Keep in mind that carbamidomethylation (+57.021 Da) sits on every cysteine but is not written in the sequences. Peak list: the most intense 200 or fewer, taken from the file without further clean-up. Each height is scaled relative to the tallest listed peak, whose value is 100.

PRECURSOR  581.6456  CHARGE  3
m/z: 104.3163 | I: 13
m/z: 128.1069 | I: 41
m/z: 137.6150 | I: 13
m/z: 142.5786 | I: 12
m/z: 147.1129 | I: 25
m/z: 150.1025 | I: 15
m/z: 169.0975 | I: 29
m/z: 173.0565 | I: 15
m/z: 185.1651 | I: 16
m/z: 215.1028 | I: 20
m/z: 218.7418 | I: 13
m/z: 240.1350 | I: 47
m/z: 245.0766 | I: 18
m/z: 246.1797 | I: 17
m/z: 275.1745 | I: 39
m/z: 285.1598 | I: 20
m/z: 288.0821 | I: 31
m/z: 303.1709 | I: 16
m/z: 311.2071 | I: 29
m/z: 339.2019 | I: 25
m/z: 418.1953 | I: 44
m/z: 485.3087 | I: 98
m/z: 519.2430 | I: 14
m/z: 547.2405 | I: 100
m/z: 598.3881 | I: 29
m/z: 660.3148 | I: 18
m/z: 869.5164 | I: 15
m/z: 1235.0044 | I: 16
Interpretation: [Acetyl]-LFDEIVDGDVLPAAVK
Match confidence: 0.90
Modifications: acetylation on the N-terminus | Explained intensity: 84% | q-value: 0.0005 | Protein: 3-hydroxyacyl-CoA dehydrogenase (H16_A1526, Q0KBG3) | Taxon: Cupriavidus necator | Residues the ladder does not order: L1-F2, V6-D7, G8-V10, P12-A14
Annotation:
  547.2405 b4
  485.3087 y5
  240.1350 internal-PAA
  418.1953 b3
  128.1069 a1
  275.1745 a2
  288.0821 internal-DGD
  598.3881 y6
  169.0975 internal-PA
  147.1129 y1
  339.2019 internal-PAAV
  285.1598 b2-H2O
  215.1028 internal-VD
  245.0766 internal-DE
  660.3148 b5
  246.1797 y2
  303.1709 b2
  869.5164 y9
  173.0565 internal-DG
  519.2430 a4

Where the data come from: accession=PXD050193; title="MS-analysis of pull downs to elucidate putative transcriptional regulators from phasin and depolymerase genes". Source species: Cupriavidus necator H16. Sample conditions: strain: Re2058/pCB113 (derived from H16); material: promoter pull-down eluate from crude protein extract; medium: mineral salts medium with canola oil and urea; treatment: promoter DNA pull-down. The protease here was trypsin. The instrument was Q Exactive HF. Fragment m/z values are singly charged equivalents where a charge could be assigned, and as recorded otherwise.